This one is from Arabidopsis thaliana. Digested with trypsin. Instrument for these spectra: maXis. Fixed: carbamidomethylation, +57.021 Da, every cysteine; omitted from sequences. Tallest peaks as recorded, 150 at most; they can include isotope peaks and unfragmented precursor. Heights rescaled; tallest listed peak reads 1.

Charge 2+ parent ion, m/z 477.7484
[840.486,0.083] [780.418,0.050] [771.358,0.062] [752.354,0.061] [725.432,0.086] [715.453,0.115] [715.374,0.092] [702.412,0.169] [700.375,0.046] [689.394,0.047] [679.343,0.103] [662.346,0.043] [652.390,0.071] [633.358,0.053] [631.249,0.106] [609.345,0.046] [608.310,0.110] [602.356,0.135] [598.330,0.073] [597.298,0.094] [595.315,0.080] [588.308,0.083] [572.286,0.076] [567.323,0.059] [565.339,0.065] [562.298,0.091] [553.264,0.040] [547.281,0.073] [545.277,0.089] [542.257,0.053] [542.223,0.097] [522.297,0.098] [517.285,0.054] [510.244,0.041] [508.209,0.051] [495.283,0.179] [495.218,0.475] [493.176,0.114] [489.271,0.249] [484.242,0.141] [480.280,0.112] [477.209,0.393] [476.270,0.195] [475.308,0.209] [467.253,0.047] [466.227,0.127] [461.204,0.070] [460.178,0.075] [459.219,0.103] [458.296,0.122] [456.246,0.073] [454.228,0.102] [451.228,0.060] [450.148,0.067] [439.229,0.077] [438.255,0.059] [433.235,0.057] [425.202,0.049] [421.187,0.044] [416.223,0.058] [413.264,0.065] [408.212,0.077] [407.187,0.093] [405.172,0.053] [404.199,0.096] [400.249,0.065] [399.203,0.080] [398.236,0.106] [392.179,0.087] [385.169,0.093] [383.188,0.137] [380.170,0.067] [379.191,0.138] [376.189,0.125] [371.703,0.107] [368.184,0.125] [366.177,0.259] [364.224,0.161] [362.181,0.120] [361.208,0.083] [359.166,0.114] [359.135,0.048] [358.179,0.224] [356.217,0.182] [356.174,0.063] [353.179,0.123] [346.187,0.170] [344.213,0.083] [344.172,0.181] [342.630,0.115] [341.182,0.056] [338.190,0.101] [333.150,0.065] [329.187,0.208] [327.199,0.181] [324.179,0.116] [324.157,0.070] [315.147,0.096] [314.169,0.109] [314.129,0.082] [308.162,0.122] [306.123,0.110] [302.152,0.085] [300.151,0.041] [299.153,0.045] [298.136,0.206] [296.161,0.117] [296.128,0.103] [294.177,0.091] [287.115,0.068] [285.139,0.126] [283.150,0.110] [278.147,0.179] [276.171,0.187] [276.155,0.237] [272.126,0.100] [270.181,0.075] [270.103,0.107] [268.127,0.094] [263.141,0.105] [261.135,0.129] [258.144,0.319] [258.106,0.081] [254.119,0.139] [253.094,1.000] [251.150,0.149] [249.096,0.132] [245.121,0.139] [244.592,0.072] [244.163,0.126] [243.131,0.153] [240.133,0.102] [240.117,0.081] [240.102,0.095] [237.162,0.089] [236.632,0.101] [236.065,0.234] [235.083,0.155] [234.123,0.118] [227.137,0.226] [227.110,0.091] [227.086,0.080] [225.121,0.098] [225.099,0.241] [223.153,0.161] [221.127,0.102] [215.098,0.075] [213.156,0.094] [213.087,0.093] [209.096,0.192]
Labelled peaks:
276.155 y2 +EK
702.412 y6
253.094 b2 +DH
366.177 b3 +I
495.218 b4 +E
608.310 b5 +L
679.343 b6 +A
258.144 y2-H2O
329.187 y3-H2O
572.286 y5-NH3
235.083 b2-H2O
225.099 a2
296.161 internal-ELA-H2O
314.169 internal-ELA
356.217 internal-IEL
Rank 1: DHIELAEK
Confidence: 90%
Elemental formula: C41H67N11O15
Calculated monoisotopic mass: 953.4818 Da
Mass error: +0.5 ppm
Cleavages seen: 5 of 7
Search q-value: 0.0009
Peptide ends: one end was not made by the enzyme